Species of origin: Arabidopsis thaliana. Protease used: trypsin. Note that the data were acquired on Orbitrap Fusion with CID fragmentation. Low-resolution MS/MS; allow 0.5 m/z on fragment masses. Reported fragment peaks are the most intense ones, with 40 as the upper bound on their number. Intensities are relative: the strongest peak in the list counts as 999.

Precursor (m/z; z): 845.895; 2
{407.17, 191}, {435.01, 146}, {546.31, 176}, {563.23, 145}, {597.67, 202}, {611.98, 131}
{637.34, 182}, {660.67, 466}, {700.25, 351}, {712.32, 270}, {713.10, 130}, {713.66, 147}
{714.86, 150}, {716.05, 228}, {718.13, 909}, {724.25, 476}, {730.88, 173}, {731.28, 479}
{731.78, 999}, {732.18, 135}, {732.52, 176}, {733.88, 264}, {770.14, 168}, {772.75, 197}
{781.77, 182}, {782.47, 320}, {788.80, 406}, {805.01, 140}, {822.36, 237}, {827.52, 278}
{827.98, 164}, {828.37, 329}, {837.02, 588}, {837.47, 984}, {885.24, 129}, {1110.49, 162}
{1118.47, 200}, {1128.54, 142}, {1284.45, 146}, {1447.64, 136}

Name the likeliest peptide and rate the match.
  NESSHSQETQRPYK: very strong, 99%

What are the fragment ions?
407.17 [y3] | 563.23 [y4] | 637.34 [y10++] | 1447.64 [y12] | 724.25 [y12++] | 788.80 [y13++] | 770.14 [b7] | 1128.54 [b10] | 1284.45 [b11] | 546.31 [y4-NH3] | 1118.47 [y9-H2O] | 1110.49 [b10-H2O] | 837.02 [prec-H2O++]

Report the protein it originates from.
Protein MODIFIER OF SNC1 1 (MOS1, Q9SB63), residues 426 to 439 (other genes whose proteins hold it: 4).

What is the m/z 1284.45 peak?
The peak at m/z 1284.45 is b11: the first 11 residues (NESSHSQETQR), charge 1+.